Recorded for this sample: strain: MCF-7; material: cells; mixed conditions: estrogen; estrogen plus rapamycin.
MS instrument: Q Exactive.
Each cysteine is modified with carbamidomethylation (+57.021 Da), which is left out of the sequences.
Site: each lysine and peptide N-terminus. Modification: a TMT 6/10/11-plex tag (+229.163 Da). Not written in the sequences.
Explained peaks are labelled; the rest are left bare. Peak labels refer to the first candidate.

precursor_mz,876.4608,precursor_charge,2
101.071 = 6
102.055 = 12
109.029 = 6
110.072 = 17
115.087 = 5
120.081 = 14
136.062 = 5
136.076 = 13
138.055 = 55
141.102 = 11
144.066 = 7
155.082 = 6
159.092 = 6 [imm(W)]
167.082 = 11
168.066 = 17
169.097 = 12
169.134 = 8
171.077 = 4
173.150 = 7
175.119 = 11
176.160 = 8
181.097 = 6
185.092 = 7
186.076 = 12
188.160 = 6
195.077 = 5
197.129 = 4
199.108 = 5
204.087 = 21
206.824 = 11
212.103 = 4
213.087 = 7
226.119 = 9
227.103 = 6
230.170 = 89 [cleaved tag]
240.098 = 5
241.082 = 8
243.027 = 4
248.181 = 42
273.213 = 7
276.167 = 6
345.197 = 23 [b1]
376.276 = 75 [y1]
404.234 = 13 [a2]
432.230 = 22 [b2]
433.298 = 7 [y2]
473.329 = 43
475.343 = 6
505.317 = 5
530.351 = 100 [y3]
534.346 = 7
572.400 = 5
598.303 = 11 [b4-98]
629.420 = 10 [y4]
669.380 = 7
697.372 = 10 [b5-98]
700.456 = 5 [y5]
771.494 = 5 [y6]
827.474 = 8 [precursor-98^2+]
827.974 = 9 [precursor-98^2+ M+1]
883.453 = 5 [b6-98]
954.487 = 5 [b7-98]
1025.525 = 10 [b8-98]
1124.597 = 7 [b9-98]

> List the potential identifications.
DSPS(ph)VWAAVPGK
Assignment confidence: near certain, 98%

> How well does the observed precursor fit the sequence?
Expected m/z 876.4603; deviation +0.6 ppm.

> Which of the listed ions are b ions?
b1 and b2.

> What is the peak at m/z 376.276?
The peak at m/z 376.276 belongs to y1, i.e. the last residue (K), charge 1+.

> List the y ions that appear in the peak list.
y1, y2, y3, y4, y5 and y6.